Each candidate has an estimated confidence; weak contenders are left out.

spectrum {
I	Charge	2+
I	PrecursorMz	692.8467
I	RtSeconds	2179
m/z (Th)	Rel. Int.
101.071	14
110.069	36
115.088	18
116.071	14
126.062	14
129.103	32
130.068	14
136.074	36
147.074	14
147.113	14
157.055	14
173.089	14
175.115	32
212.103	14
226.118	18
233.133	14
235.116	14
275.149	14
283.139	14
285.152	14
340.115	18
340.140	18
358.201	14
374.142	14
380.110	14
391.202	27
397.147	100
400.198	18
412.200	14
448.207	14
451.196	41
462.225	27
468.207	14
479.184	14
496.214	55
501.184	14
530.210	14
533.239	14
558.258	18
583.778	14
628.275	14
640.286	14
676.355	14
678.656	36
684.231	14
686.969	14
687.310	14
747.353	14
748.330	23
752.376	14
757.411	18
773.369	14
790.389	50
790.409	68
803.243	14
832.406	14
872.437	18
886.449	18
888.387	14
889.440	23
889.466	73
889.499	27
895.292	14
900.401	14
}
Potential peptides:
1. [Gln->pyro-Glu]-QNNGVVNTLATDR, fairly high, 90%
Elemental formula: C56H93N19O22; Explained intensity: 29%; Bond coverage: 5 of 12; Observed mass: 1383.679 Da
Assignments:
| m/z | ion |
|---|---|
| 462.225 | y4 |
| 676.355 | y6 |
| 790.409 | y7 |
| 889.466 | y8 |
| 397.147 | b4 |
| 496.214 | b5 |
| 773.369 | y7-NH3 |
| 872.437 | y8-NH3 |
| 479.184 | b5-NH3 |
| 101.071 | imm(Q) |

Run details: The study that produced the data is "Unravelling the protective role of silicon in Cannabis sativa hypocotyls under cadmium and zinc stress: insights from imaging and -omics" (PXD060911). Sample from Cannabis sativa. The proteins had been digested by trypsin. Instrument: TripleTOF 6600; fragmentation: CID.